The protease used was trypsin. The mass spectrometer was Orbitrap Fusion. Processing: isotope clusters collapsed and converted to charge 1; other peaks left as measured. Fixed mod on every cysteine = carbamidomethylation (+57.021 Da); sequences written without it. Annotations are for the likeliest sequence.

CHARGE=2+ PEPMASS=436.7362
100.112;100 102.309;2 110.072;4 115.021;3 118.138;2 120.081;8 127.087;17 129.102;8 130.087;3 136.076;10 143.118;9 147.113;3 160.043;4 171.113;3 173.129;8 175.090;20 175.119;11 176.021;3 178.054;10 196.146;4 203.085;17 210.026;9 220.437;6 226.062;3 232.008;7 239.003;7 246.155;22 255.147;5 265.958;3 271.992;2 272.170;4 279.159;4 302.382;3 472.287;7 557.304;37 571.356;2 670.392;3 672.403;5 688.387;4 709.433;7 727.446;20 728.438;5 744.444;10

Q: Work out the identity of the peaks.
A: {"y1": 175.119, "y2": 246.155, "y5": 557.304, "y5++": 279.159, "y6": 670.392, "b2": 203.085, "a2": 175.090}

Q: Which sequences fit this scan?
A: AMLPVDAR
Certainty: 90%
Alternative assignments: none